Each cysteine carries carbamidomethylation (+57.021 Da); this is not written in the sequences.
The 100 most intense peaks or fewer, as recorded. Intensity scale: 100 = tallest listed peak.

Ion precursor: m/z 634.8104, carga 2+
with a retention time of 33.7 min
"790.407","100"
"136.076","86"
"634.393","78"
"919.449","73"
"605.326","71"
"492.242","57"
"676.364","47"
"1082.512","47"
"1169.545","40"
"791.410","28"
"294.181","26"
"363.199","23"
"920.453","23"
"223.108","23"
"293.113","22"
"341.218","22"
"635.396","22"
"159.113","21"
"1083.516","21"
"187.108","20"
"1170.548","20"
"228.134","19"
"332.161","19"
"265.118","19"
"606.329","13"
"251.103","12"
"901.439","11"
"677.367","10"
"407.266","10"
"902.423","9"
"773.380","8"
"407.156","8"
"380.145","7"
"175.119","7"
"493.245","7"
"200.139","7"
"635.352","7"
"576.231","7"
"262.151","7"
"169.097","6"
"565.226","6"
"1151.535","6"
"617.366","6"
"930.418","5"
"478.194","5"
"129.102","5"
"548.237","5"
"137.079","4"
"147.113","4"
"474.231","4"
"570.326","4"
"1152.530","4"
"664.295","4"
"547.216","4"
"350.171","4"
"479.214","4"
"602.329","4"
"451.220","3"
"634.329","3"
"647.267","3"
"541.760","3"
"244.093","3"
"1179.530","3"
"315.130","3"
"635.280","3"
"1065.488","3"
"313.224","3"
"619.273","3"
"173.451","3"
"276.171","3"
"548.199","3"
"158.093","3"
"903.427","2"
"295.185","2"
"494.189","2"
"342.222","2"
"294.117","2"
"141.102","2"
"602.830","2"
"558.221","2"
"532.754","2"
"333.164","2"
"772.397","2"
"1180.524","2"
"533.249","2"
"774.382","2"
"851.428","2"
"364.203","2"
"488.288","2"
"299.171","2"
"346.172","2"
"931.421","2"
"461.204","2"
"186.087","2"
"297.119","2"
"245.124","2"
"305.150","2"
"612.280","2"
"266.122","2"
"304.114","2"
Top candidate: VSYENAIETSR
Match confidence: high, 99%
Mods: none | Formula: C53H85N15O21 | Monoisotopic mass: 1267.6044 Da | Error: +1.4 ppm | Share of listed intensity explained: 77% | Bond coverage: 10 of 10 | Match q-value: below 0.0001 | Source protein: Cysteine synthase (cysK, A0AA86E2W3) | Taxon: Sulfurospirillum multivorans | Residues whose order the peaks leave open: none
Identified fragments: 136.076 (Y immonium), 137.079 (Y immonium iso1), 158.093 (y1-NH3), 159.113 (a2), 169.097 (b2-H2O), 175.119 (y1), 186.087 (internal NA), 187.108 (b2), 223.108 (internal SY-CO), 244.093 (internal EN), 245.124 (y2-NH3), 251.103 (internal SY), 262.151 (y2), 265.118 (internal YE-CO), 266.122 (internal YE-CO iso1), 293.113 (internal YE), 294.117 (internal YE iso1), 297.119 (internal ENA-H2O), 299.171 (internal NAI), 315.130 (internal ENA), 332.161 (b3-H2O), 333.164 (b3-H2O iso1), 346.172 (y3-NH3), 350.171 (b3), 363.199 (y3), 364.203 (y3 iso1), 380.145 (internal SYE), 407.156 (internal YEN), 451.220 (y8-H2O 2+), 461.204 (b4-H2O), 474.231 (y4-H2O), 478.194 (internal YENA), 479.214 (b4), 492.242 (y4), 493.245 (y4 iso1), 494.189 (internal SYEN), 532.754 (y9-H2O 2+), 533.249 (y9-NH3 2+), 541.760 (y9 2+), 576.231 (b5-NH3), 605.326 (y5), 606.329 (y5 iso1), 647.267 (b6-NH3), 664.295 (b6), 676.364 (y6), 677.367 (y6 iso1), 772.397 (y7-H2O), 773.380 (y7-NH3), 774.382 (y7-NH3 iso1), 790.407 (y7), 791.410 (y7 iso1), 901.439 (y8-H2O), 902.423 (y8-NH3), 903.427 (y8-NH3 iso1), 919.449 (y8), 920.453 (y8 iso1), 1065.488 (y9-NH3), 1082.512 (y9), 1083.516 (y9 iso1), 1151.535 (y10-H2O), 1152.530 (y10-H2O iso1), 1169.545 (y10), 1170.548 (y10 iso1)

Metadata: Organisms in this study: Sulfurospirillum multivorans and Sulfurospirillum cavolei NBRC 109482. Sample details: material: cells; extract: crude extract, short SDS gel cleanup. Enzymatic digestion was performed using trypsin. The mass spectrometer used was Orbitrap Fusion, with HCD as the fragmentation method.